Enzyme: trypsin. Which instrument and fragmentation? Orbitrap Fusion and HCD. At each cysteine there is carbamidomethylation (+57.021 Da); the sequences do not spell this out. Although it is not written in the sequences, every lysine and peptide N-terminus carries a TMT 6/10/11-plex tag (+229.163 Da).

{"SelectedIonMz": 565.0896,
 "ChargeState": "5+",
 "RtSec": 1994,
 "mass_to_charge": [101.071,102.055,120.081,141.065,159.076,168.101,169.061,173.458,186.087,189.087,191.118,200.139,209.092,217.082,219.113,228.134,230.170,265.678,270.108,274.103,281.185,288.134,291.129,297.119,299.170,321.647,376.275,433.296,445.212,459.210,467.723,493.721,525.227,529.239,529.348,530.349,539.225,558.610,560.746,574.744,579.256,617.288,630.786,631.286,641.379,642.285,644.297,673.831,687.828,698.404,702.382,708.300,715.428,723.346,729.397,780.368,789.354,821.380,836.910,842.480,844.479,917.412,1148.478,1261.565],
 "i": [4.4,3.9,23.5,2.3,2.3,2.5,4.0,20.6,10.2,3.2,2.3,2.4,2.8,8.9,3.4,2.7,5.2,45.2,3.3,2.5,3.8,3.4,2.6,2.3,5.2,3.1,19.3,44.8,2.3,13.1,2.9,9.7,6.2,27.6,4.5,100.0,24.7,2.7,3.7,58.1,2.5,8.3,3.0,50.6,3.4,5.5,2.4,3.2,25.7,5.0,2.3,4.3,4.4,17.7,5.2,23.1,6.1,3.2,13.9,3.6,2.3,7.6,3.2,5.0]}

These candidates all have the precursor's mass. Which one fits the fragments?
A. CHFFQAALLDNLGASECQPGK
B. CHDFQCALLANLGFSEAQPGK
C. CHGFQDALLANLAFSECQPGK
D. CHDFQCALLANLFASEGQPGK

D (CHDFQCALLANLFASEGQPGK). Compare the matched b and y ions: 5 for A, 18 for B, 4 for C and 20 for D.

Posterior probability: 99%
Fragment assignments: 376.275 y1+, 433.296 y2+, 530.349 y3+, 265.678 y3++, 715.428 y5+, 844.479 y6+, 642.285 b3+, 321.647 b3++, 789.354 b4+, 917.412 b5+, 459.210 b5++, 539.225 b6++, 1148.478 b7+, 574.744 b7++, 1261.565 b8+, 631.286 b8++, 687.828 b9++, 723.346 b10++, 780.368 b11++, 836.910 b12++, 641.379 y4-NH3+, 698.404 y5-NH3+, 141.065 AS-H2O internal, 159.076 AS internal, 186.087 AN internal, 189.087 SE-CO internal, 191.118 FA-CO internal, 200.139 NL-CO internal, 217.082 SE internal, 219.113 FA internal, 228.134 NL internal, 274.103 SEG internal, 299.170 LAN internal, 101.071 immonium Q, 102.055 immonium E, 120.081 immonium F, 230.170 intact tag